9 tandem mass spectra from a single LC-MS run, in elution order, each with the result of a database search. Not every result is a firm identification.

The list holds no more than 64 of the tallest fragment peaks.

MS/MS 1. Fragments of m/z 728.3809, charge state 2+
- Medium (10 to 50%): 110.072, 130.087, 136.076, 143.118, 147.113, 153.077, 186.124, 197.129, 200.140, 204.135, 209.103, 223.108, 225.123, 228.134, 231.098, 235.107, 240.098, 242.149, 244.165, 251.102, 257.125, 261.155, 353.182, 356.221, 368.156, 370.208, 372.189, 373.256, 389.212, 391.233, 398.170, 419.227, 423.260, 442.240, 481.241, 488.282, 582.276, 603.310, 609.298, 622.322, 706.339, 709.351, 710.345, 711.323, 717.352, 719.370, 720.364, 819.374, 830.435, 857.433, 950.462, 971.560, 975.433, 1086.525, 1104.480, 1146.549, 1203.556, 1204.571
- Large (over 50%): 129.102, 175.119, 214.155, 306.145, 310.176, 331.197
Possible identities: unknown

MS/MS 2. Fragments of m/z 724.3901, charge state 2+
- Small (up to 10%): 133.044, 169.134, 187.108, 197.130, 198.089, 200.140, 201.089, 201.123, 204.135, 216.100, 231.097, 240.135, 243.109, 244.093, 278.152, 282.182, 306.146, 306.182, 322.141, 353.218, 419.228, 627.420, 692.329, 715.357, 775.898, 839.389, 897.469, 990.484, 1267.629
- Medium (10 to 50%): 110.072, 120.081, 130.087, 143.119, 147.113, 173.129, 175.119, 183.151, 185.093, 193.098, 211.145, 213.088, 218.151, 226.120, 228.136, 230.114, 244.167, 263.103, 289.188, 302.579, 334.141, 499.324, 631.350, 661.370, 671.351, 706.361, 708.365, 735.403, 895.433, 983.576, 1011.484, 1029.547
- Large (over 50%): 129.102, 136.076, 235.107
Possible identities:
- DFAENELKPIAAK selected as M+2	99%
Peaks accounted for:
y1 147.113
y2 218.151
y3 289.188
y5 499.324
y6 627.420
b2 263.103
b3 334.141
y1-H2O 129.102
y1-NH3 130.087
y2-H2O 200.140
y2-NH3 201.123
a2 235.107
a3 306.146
internal PIA 282.182
internal PIAA 353.218
F immonium 120.081

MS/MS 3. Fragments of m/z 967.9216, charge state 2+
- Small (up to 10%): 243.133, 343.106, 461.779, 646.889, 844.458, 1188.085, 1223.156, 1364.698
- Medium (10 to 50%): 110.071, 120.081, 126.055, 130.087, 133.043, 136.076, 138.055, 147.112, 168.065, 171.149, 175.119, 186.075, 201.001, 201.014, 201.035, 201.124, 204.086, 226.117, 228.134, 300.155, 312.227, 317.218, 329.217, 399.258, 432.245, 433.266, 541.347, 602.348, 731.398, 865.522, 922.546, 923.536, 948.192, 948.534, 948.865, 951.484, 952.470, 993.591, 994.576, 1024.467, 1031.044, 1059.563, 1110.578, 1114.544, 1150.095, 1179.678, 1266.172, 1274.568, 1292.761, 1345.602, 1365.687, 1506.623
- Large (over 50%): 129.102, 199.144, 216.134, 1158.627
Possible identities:
- ADIEC[Carbamidomethyl]AC[Carbamidomethyl]YGYEGIDAVK selected as M+1	99%
Peaks accounted for:
y1 147.112
y3 317.218
y4 432.245
y6 602.348
y7 731.398
y9 951.484
y10 1114.544
y11 1274.568
y12 1345.602
b3 300.155
y1-H2O 129.102
y1-NH3 130.087
C(cam) immonium 133.043
Y immonium 136.076

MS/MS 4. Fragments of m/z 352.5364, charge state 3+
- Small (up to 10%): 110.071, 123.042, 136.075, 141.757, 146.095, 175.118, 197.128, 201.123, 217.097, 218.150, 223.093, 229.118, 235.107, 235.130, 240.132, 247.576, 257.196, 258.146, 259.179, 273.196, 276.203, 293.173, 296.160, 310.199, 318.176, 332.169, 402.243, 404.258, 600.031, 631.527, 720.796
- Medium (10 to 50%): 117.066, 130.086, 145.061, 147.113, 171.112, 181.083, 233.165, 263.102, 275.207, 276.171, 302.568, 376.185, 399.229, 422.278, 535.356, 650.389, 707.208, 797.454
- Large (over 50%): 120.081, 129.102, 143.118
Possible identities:
- SGLFDIFKK selected as M+1	99%
Peaks accounted for:
y1 147.113
y2 275.207
y3 422.278
y4 535.356
y5 650.389
y6 797.454
y6^2+ 399.229
b2 145.061
b3 258.146
y1-H2O 129.102
y1-NH3 130.086
y2-H2O 257.196
b3-H2O 240.132
a2 117.066
internal GL-CO 143.118
internal GL 171.112
internal DI-CO 201.123
internal DI 229.118
internal FD-CO 235.107
internal FD 263.102
internal FK 276.171
internal LFD 376.185
F immonium 120.081

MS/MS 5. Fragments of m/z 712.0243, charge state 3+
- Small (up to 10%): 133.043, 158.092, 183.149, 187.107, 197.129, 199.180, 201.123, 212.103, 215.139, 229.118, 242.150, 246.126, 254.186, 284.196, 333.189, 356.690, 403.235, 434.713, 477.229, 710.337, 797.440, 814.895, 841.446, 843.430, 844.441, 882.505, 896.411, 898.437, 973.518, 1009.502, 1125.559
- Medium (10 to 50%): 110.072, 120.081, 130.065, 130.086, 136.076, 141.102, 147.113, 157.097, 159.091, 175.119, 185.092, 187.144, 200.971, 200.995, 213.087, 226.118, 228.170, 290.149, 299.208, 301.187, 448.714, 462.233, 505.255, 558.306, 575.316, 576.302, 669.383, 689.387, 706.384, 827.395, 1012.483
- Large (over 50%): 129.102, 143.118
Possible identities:
- [Carbamyl]-EHRPFWLLNADHIEASR	35%
- none of these	65%
Peaks accounted for:
y1 175.119
y3 333.189
y4 462.233
y5 575.316
y6^2+ 356.690
y7 827.395
y8 898.437
y9 1012.483
y10 1125.559
b5 710.337
b6 896.411
b6^2+ 448.714
b7 1009.502
b7^2+ 505.255
y1-NH3 158.092
H immonium 110.072
F immonium 120.081
W immonium 159.091

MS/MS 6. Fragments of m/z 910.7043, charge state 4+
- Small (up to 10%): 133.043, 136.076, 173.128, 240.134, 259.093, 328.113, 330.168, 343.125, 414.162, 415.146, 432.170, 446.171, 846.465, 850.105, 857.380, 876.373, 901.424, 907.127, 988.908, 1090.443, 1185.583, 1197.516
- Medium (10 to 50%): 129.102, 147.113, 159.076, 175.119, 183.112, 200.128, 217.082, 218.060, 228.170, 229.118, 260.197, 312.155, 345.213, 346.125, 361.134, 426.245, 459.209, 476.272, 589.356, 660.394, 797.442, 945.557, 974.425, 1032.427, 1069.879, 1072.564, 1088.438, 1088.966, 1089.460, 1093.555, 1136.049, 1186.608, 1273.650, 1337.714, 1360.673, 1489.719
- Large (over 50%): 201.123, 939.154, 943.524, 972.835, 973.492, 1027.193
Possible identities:
- TGSDAQYTPGLSLRPQTEGSWIQGGSRPGVEGPPR selected as M+1	85%
- none of these	15%
Peaks accounted for:
y1 175.119
y4 426.245
y24^3+ 850.105
y27^3+ 939.154
y28^3+ 972.835
y29^3+ 1027.193
y30^3+ 1069.879
y31^3+ 1093.555
b2 159.076
b4 361.134
b5 432.170
b4-H2O 343.125
b5-H2O 414.162
Y immonium 136.076

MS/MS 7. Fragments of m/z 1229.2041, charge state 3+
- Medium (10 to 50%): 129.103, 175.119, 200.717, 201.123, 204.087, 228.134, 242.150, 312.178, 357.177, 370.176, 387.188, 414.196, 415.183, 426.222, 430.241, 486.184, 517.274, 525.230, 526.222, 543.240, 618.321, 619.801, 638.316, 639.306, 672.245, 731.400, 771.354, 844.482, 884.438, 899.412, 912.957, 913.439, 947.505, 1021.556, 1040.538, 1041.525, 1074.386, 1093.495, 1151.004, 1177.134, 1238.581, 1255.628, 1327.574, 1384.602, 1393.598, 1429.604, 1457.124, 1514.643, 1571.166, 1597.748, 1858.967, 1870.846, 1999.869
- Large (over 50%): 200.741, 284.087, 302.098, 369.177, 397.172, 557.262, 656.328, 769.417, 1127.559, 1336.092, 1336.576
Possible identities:
- EGDIQLDGANPSADDADEGTDENVQSGVDIVMNHR selected as M+2	95%
Peaks accounted for:
y1 175.119
y2 312.178
y3 426.222
y4 557.262
y6 769.417
y7 884.438
y9 1040.538
y10 1127.559
y11 1255.628
y14 1597.748
y17 1870.846
y20^2+ 1093.495
y21^2+ 1151.004
y25^2+ 1336.092
y28^2+ 1457.124
y29^2+ 1514.643
y30^2+ 1571.166
b3 302.098
b4 415.183
b5 543.240
b6 656.328
b7 771.354
b9 899.412
y11-NH3 1238.581
y11-NH3^2+ 619.801
y25-NH3^2+ 1327.574
y26-NH3^2+ 1384.602
b3-H2O 284.087
b4-H2O 397.172
b5-H2O 525.230
b5-NH3 526.222
b6-H2O 638.316
b6-NH3 639.306
a4 387.188
internal VQ 228.134
internal IQ 242.150
internal DIQ 357.177
internal ANPS 370.176
internal GDIQ 414.196
internal PSADD 486.184

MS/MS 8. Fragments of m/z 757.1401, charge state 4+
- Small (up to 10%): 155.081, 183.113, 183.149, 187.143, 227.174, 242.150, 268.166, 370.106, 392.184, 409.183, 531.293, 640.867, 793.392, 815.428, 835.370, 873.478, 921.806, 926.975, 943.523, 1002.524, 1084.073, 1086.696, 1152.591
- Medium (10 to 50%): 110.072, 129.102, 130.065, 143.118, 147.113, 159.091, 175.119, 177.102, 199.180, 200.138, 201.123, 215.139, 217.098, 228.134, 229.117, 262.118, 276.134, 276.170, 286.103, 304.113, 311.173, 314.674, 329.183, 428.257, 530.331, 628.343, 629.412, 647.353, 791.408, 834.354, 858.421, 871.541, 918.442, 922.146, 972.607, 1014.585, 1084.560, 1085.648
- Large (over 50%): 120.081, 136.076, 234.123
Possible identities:
- NFFQIAHGGDFSDKNNFLTLENVLKR selected as M+1	85%
- none of these	15%
Peaks accounted for:
y1 175.119
y5 629.412
y7 871.541
y9 1085.648
y19^2+ 1084.073
y20^2+ 1152.591
y24^3+ 921.806
b2 262.118
b3 409.183
b7 858.421
y3-NH3^2+ 200.138
a2 234.123
H immonium 110.072
F immonium 120.081
y24^3+ 13C 922.146

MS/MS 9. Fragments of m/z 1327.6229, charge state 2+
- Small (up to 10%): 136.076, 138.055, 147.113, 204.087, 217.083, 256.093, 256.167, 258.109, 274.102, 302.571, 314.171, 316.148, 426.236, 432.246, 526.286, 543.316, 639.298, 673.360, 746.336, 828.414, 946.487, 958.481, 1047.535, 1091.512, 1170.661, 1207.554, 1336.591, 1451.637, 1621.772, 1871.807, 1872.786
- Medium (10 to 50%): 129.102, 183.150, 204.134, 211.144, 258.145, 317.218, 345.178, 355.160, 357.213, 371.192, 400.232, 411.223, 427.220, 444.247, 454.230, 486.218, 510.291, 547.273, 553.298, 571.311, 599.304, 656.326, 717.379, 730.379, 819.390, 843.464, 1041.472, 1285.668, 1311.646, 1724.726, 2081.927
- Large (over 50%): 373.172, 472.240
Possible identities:
- VDTGVVPLFGSEDEC[Carbamidomethyl]TTQGLDDLGK selected as M+2	99%
Peaks accounted for:
y1 147.113
y2 204.134
y3 317.218
y4 432.246
y5 547.273
y7 717.379
y9 946.487
y10 1047.535
y11 1207.554
y12 1336.591
y13 1451.637
y16 1724.726
y17 1871.807
y19 2081.927
y19^2+ 1041.472
b3 316.148
b4 373.172
b5 472.240
b6 571.311
y1-H2O 129.102
y8-NH3 828.414
b4-H2O 355.160
b5-H2O 454.230
b6-H2O 553.298
a4 345.178
a5 444.247
a6 543.316
internal PL-CO 183.150
internal PL 211.144
internal DT 217.083
internal DTG-H2O 256.093
internal GVV 256.167
internal TGV 258.145
internal DTG 274.102
internal TGVV 357.213

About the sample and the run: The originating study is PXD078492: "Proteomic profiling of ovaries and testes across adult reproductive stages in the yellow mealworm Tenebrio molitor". Species sampled: Tenebrio molitor. Gonad proteins digested to peptides; EASY-nLC 1200 with C18 trap and 15 cm analytical column, 120-min gradient, Q Exactive HF, data-dependent acquisition. Sample details: material: ovary; time: 1 days post-eclosion. The sample was digested using trypsin. Measured on Q Exactive HF (HCD).